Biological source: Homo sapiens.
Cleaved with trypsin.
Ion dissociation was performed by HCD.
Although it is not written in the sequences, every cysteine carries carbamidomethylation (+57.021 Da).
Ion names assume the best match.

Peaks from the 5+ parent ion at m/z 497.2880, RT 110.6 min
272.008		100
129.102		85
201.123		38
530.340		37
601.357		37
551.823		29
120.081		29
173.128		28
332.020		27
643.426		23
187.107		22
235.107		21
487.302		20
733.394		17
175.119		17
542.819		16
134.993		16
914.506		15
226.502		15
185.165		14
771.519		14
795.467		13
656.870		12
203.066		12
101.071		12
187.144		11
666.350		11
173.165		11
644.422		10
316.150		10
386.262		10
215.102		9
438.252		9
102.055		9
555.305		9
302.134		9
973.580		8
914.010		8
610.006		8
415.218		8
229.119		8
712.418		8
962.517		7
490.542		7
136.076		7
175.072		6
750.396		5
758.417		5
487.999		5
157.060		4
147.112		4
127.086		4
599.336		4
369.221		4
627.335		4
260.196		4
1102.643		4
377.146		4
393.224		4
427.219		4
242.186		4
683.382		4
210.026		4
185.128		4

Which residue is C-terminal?
Arginine, i.e. R.

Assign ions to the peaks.
y1 at 175.12 | y5 at 530.34 | y6 at 643.43 | y7 at 771.52 | y7 2+ at 386.26 | y9 2+ at 487.30 | y10 at 1102.64 | y10 2+ at 551.82 | y11 2+ at 601.36 | y14 2+ at 758.42 | y17 2+ at 914.01 | b2 at 201.12 | b3 at 316.15 | b4 at 415.22 | y10-H2O 2+ at 542.82 | y12-NH3 2+ at 656.87 | a2 at 173.13 | int(SDV) at 302.13 | int(PLTD) at 427.22 | Imm-Q at 101.07 | Imm-E at 102.06 | y17 2+ isotope at 914.51

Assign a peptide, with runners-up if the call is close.
LSDVLKPLTDAQVEAMKLGAVKR
Assignment confidence: 0.99

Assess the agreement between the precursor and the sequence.
From the calculated m/z, 497.2871, an error of +1.9 ppm follows.